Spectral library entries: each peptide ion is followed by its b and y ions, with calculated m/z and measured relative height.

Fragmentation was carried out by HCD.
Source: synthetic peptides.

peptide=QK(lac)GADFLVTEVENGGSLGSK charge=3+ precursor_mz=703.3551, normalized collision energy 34
832.42 100 "b7"
719.34 91 "b6"
605.33 58 "y7"
291.17 43 "y3"
147.11 38 "y1"
1161.58 34 "b10"
329.18 24 "b2"
404.25 24 "y4"
548.30 22 "y6"
572.27 21 "b5"
416.71 21 "b7(2+)"
931.49 20 "b8"
234.14 18 "y2"
581.29 18 "b10(2+)"
491.28 15 "y5"
516.77 13 "b9(2+)"
466.25 11 "b8(2+)"
386.20 7 "b3"

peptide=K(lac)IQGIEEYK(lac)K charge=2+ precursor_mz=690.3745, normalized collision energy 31
314.21 100 "b2"
147.11 89 "y1"
938.48 88 "y7"
510.29 80 "y3"
1066.54 70 "y8"
347.23 51 "y2"
768.38 39 "y5"
442.27 38 "b3"
639.33 25 "y4"
881.46 19 "y6"
1179.63 17 "y9"
371.21 13 "b6(2+)"
499.29 10 "b4"
533.77 8 "y8(2+)"
1033.52 7 "b8"
435.73 6 "b7(2+)"
870.46 3 "b7"
741.41 3 "b6"
612.37 2 "b5"
590.32 1 "y9(2+)"

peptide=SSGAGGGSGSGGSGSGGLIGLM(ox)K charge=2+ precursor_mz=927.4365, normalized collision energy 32
464.25 100 "y4"
294.15 41 "y2"
577.34 33 "y5"
232.09 27 "b3"
1293.65 21 "y15"
1149.59 21 "y13"
948.52 16 "y10"
1236.63 16 "y14"
147.11 15 "y1"
747.44 13 "y7"
891.50 12 "y9"
1092.57 12 "y12"
303.13 12 "b4"
474.19 11 "b7"
407.23 11 "y3"
1035.55 11 "y11"
840.40 8 "y21(2+)"
1380.68 7 "y16"
804.46 6 "y8"
1437.70 6 "y17"
690.42 6 "y6"
776.38 5 "y19(2+)"
417.17 5 "b6"
762.30 5 "b11"
561.23 4 "b8"
360.15 4 "b5"
747.86 4 "y18(2+)"
1164.45 3 "b17"
1050.41 3 "b15"
1494.72 3 "y18"
819.32 3 "b12"
1277.54 3 "b18"
575.30 3 "y13(2+)"
618.25 2 "b9"
690.84 2 "y16(2+)"
175.07 2 "b2"
1551.74 1 "y19"
1447.64 1 "b20"
618.82 1 "y14(2+)"
1707.76 1 "b22"
1390.62 1 "b19"
906.35 1 "b13"